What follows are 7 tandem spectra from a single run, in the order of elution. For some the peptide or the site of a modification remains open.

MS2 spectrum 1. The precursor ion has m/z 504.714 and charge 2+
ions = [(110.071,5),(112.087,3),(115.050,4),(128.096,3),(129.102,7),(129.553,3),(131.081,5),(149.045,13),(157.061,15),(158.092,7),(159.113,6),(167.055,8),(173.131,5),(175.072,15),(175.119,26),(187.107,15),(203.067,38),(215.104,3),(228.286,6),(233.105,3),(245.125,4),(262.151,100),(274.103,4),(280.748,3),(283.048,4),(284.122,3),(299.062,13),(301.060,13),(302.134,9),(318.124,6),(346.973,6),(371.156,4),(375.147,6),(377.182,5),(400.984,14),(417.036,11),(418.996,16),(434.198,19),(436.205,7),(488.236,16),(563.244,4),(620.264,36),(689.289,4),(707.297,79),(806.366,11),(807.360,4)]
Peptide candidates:
- SDVSGEGN[+0.9840]SR 0.90
Formula: C37H61N13O20 | Observed mass: 1007.413 Da
Ion assignments:
ion	m/z
immonium R-NH3	112.087
y1-NH3	158.092
internal VS-CO	159.113
a2	175.072
y1	175.119
internal VS	187.107
b2	203.067
internal DV	215.104
y2-NH3	245.125
y2	262.151
internal SGE	274.103
b3-H2O	284.122
b3	302.134
b4-H2O	371.156
y3	377.182
y4	434.198
y5	563.244
y6	620.264
y7-H2O	689.289
y7	707.297
y8	806.366

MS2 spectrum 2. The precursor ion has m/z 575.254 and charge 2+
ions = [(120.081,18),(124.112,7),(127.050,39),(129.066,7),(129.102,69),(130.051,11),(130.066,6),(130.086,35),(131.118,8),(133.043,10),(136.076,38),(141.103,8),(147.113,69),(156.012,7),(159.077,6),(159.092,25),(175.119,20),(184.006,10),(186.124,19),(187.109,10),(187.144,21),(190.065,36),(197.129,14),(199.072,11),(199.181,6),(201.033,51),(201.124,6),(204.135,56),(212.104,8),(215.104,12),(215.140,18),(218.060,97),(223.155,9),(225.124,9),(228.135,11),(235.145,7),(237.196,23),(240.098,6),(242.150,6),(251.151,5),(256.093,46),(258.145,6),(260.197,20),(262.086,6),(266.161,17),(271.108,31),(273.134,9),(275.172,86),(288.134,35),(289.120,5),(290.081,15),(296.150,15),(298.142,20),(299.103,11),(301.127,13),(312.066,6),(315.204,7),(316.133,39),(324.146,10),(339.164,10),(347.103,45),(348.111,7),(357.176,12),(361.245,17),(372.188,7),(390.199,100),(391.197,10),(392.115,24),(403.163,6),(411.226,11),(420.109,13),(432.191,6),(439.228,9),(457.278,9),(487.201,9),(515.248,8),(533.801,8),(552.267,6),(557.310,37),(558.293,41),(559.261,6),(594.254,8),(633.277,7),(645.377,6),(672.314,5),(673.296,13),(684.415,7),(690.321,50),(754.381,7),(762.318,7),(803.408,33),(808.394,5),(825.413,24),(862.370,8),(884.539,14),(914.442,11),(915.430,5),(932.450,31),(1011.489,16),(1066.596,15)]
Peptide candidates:
- GC[+57.0215]EINWN[+0.9840]AGK 0.98
Formula: C48H72N14O17S | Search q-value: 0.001 | Protein's organism: Bombyx mori | Observed mass: 1148.493 Da
Ion assignments:
ion	m/z
y1-H2O	129.102
y1-NH3	130.086
immonium C(cam)	133.043
y1	147.113
immonium W	159.092
y2-H2O	186.124
y2-NH3	187.109
a2	190.065
y2	204.135
b2	218.060
y3-NH3	258.145
y3	275.172
internal EIN-H2O	339.164
b3	347.103
internal EIN	357.176
y4-H2O	372.188
y4	390.199
internal C[+57.0215]EI	403.163
y6-NH3	673.296
y6	690.321
y7	803.408
y8-H2O	914.442
y8-NH3	915.430
y8	932.450

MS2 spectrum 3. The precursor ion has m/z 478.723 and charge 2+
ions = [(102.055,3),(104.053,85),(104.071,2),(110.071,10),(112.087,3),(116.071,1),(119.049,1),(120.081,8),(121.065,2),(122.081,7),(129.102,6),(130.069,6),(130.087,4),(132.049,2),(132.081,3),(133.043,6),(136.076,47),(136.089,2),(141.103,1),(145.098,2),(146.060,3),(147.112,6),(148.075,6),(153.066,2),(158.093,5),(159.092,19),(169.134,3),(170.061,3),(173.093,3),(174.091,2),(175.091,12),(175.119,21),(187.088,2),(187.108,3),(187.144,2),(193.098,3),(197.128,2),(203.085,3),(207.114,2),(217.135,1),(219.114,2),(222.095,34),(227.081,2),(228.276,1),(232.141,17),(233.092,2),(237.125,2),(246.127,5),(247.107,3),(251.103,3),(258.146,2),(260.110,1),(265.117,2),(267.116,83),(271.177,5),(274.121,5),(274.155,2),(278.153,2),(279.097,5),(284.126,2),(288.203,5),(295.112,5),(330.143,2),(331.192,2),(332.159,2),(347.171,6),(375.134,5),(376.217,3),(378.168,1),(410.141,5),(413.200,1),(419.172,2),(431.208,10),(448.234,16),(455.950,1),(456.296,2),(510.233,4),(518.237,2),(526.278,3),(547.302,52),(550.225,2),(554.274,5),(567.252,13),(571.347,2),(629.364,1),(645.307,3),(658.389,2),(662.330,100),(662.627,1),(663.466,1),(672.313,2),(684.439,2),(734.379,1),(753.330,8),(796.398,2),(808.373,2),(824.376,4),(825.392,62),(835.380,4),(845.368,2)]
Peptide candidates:
- MYDVC[+57.0215]LR 0.99
Formula: C40H65N11O12S2 | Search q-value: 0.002 | Observed mass: 955.431 Da
Ion assignments:
ion	m/z
immonium M	104.053
immonium R-NH3	112.087
immonium C(cam)	133.043
immonium Y	136.076
y1-NH3	158.093
y1	175.119
internal C[+57.0215]L-CO	246.127
internal YD-CO	251.103
a2	267.116
y2-NH3	271.177
internal C[+57.0215]L	274.121
y4(2+)	274.155
internal YD	279.097
y2	288.203
b2	295.112
internal DVC[+57.0215]	375.134
internal YDV	378.168
b3	410.141
y6(2+)	413.200
y3-NH3	431.208
y3	448.234
y4	547.302
y5-NH3	645.307
y5	662.330
y6-NH3	808.373
y6	825.392

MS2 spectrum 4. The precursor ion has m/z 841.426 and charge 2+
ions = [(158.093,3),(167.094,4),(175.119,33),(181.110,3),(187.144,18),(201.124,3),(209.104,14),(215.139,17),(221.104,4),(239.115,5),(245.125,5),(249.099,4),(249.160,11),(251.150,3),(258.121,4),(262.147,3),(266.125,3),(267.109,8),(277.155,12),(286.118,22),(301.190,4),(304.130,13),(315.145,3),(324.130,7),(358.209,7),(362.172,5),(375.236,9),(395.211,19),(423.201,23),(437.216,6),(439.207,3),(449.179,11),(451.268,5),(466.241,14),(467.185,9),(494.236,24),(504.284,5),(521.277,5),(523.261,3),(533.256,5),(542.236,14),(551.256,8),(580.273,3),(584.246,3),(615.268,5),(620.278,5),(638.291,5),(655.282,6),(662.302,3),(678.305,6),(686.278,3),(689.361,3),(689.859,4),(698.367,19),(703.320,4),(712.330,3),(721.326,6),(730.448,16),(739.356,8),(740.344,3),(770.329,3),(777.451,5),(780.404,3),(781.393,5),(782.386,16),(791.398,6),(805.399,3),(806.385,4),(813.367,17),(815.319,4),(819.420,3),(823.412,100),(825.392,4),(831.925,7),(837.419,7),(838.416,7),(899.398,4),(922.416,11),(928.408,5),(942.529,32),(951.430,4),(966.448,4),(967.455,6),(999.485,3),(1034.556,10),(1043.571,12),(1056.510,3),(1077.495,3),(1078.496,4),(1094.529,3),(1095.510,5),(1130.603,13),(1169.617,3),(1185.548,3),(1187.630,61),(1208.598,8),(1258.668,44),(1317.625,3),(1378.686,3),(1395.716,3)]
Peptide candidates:
- VGEHAGSTPDLIETVR picked at isotope +1 0.90
Formula: C71H117N21O26 | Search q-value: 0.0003 | Protein's organism: Bombyx mori | Observed mass: 1680.837 Da (M+1 peak)
Ion assignments:
ion	m/z
y1-NH3	158.093
y1	175.119
internal HA-CO	181.110
internal TV	201.124
internal HA	209.104
internal EH-CO	239.115
internal EH-H2O	249.099
internal HAG	266.125
internal EH	267.109
internal GEH	324.130
y3-NH3	358.209
y3	375.236
b4	423.201
a5	466.241
b5	494.236
y4	504.284
a6	523.261
b6	551.256
b7-H2O	620.278
b7	638.291
y13-H2O(2+)	689.361
y13-NH3(2+)	689.859
y13(2+)	698.367
b8-H2O	721.326
y6	730.448
y15-H2O(2+)	782.386
y15(2+)	791.398
prec-H2O(2+)	831.925
y8	942.529
y9	1043.571
y10	1130.603
y11-H2O	1169.617
y11	1187.630
y12	1258.668
y13	1395.716

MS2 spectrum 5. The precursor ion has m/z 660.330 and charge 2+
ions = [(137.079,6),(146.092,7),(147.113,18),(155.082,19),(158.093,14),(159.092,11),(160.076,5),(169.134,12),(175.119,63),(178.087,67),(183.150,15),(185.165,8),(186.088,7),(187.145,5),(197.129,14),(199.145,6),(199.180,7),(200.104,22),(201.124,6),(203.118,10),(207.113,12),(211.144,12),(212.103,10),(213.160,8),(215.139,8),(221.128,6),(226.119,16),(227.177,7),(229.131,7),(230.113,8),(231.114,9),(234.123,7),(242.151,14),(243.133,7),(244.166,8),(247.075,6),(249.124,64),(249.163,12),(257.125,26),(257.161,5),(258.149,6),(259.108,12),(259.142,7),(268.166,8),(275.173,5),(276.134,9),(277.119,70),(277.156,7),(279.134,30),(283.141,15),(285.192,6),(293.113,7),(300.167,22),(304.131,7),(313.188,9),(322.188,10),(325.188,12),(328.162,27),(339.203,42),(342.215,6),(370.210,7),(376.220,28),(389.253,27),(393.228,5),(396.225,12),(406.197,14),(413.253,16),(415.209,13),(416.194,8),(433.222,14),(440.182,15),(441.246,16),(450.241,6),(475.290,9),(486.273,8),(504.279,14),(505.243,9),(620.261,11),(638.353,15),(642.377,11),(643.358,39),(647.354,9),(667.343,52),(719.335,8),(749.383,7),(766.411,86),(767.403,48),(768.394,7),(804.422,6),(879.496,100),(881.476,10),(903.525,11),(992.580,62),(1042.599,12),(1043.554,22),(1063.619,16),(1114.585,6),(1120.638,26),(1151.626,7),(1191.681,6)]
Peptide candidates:
- [+42.0106]-YAYIEYVTQK 0.85
Formula: C63H90N12O19 | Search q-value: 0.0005 | Observed mass: 1318.645 Da
Ion assignments:
ion	m/z
y1	147.113
a1	178.087
a2	249.124
y2-H2O	257.161
y2-NH3	258.149
b2-H2O	259.108
y2	275.173
b2	277.119
y3	376.220
internal YIE	406.197
b3	440.182
y4	475.290
y5	638.353
y6-H2O	749.383
y6	767.403
y8	1043.554
y9	1114.585

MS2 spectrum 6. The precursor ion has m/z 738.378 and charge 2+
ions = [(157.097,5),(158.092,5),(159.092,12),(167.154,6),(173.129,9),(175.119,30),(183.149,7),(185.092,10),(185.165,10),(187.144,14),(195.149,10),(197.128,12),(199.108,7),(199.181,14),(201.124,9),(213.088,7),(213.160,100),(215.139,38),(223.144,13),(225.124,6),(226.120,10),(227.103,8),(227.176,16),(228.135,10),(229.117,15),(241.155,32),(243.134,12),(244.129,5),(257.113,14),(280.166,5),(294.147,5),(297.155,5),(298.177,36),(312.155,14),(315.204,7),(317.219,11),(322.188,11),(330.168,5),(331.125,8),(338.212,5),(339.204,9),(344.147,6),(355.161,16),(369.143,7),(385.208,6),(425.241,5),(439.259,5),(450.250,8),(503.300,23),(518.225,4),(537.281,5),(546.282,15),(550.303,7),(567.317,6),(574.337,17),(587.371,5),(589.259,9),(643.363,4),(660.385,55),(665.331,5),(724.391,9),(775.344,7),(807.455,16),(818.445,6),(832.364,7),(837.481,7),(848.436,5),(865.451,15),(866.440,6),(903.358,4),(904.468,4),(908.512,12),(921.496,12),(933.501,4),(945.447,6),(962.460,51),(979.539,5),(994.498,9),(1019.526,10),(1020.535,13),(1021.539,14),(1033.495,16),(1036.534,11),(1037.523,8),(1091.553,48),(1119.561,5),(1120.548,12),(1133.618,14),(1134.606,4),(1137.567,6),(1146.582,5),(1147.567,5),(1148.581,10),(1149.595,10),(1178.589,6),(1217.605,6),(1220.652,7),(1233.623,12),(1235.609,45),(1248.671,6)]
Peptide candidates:
- [+42.0106]-VVGSPEQYAWGIK 0.75
Observed mass: 1474.741 Da
Ion assignments:
ion	m/z
immonium W	159.092
a2	213.160
b2-H2O	223.144
internal VGS-H2O	226.120
b2	241.155
internal VGS	244.129
b3-H2O	280.166
b3	298.177
y3	317.219
internal PEQ	355.161
b4	385.208
y4	503.300
internal PEQY	518.225
y9-H2O(2+)	537.281
y9(2+)	546.282
y5	574.337
internal PEQYA	589.259
internal PEQYAW	775.344
y7-NH3	848.436
y7	865.451
y8	994.498
y9	1091.553
y10	1178.589
y11-H2O	1217.605
y11	1235.609

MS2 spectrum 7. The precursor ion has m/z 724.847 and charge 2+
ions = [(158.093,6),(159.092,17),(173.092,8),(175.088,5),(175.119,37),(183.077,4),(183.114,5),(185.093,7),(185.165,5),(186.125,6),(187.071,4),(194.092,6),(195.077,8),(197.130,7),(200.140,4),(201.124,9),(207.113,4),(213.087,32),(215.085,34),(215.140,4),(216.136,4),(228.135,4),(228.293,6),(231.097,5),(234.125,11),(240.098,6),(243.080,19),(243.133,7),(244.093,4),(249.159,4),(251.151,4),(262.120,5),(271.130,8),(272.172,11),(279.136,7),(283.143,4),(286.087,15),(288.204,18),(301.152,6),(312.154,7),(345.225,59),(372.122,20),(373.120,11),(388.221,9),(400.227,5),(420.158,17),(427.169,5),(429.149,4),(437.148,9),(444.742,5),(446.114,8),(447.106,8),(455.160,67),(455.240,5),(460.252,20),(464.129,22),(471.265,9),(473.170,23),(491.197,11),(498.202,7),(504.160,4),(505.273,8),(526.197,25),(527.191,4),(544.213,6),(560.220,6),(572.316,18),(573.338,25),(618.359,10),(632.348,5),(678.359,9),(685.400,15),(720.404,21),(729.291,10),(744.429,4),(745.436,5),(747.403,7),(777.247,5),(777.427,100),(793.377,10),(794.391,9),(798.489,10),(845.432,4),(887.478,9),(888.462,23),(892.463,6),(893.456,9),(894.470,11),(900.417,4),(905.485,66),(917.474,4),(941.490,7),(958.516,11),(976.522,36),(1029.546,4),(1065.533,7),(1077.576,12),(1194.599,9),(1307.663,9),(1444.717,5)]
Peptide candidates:
- C[+39.9949]VETAQGFLDGLR 0.75
Observed mass: 1447.679 Da
Ion assignments:
ion	m/z
y1-NH3	158.093
internal TA	173.092
y1	175.119
internal ET-H2O	213.087
a2	215.085
internal ET	231.097
b2	243.080
internal TAQ-H2O	283.143
y2	288.204
internal TAQ	301.152
y3	345.225
b3	372.122
b4-H2O	455.160
y4	460.252
b4	473.170
b5-H2O	526.197
b5	544.213
y5	573.338
y6	720.404
b7	729.291
y7	777.427
y8-H2O	887.478
y8-NH3	888.462
y8	905.485
y9-H2O	958.516
y9	976.522
y10	1077.576

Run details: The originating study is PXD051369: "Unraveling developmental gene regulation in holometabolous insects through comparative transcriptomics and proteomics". The sample originates from Bombyx mori. Experimental condition: material: whole animal; time: egg, freshly laid (white); stage: egg. Protease for the digest: trypsin. Which instrument and fragmentation? Orbitrap Exploris 480 and HCD.